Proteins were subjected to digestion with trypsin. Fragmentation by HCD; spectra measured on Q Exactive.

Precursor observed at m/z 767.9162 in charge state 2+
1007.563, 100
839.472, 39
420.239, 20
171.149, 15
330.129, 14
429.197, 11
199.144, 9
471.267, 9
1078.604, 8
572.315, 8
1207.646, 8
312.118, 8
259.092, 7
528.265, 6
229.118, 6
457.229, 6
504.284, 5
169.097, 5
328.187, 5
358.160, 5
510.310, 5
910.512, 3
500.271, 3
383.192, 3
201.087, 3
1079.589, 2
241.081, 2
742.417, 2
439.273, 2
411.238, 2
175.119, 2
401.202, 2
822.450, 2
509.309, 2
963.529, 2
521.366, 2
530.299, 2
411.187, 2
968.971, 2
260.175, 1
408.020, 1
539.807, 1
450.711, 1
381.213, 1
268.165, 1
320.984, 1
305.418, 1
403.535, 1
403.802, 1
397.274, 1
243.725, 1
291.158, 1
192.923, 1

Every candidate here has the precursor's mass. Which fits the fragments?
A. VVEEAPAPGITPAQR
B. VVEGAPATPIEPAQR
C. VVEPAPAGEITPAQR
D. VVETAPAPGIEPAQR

VVEEAPAPGITPAQR, candidate A. Matched b and y fragment ions: 16 for A, 7 for B, 7 for C and 7 for D.

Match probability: 99%
Peak labels: y(1)+ = 175.12, y(4)+ = 471.27, y(5)+ = 572.32, y(7)+ = 742.42, y(8)+ = 839.47, y(8)++ = 420.24, y(9)+ = 910.51, y(10)+ = 1007.56, y(10)++ = 504.28, y(11)+ = 1078.60, y(11)++ = 539.81, y(12)+ = 1207.65, b(2)+ = 199.14, b(3)+ = 328.19, b(4)+ = 457.23, b(5)+ = 528.27, y(8)-NH3+ = 822.45, y(8)-H2O++ = 411.24, a(2)+ = 171.15, a(5)+ = 500.27, int AP = 169.10, int EA = 201.09, int VE = 229.12, int EE-H2O = 241.08, int EE = 259.09, int PGI = 268.17, int EEA-H2O = 312.12, int EEA = 330.13, int VEE = 358.16, int VEEA = 429.20